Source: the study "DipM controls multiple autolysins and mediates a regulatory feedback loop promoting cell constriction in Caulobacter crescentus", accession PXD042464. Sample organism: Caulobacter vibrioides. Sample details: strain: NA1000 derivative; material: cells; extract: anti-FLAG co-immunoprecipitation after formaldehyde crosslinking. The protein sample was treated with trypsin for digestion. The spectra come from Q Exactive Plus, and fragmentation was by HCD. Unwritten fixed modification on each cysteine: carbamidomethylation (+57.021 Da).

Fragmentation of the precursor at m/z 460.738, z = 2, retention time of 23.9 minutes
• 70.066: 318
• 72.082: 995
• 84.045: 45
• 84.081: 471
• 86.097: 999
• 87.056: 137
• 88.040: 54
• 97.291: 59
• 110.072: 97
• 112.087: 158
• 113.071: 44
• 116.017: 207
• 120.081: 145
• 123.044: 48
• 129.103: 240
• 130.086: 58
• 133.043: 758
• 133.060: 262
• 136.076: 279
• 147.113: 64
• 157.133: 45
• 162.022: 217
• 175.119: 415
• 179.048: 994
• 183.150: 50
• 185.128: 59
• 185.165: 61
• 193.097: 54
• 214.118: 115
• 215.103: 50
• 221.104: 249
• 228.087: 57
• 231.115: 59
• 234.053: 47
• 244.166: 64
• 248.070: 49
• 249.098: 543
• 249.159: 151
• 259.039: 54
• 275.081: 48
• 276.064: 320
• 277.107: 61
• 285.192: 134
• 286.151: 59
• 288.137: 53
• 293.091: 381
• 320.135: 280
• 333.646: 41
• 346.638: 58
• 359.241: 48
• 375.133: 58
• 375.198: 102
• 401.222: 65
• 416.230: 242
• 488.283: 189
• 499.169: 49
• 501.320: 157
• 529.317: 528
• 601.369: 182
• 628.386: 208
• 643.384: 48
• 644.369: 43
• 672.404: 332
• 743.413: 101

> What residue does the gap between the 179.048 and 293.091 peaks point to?
Subtraction gives 114.043, which matches the residue mass of asparagine (N) (114.043).

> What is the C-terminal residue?
C (cysteine).

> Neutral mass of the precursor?
It comes to 919.461 Da, via (m/z − 1.00728) × 2.

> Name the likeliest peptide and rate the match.
KGVMIVNC
Probability correct: 98%

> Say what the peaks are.
imm V = 72.08 | imm K-NH3 = 84.08 | imm L/I = 86.10 | imm N = 87.06 | imm C(cam) = 133.04 | y1 = 179.05 | y2-H2O = 275.08 | y2-NH3 = 276.06 | b3 = 285.19 | internal GVM = 288.14 | y2 = 293.09 | y3-NH3 = 375.13 | internal GVMI = 401.22 | b4 = 416.23 | a5 = 501.32 | b5 = 529.32 | b6 = 628.39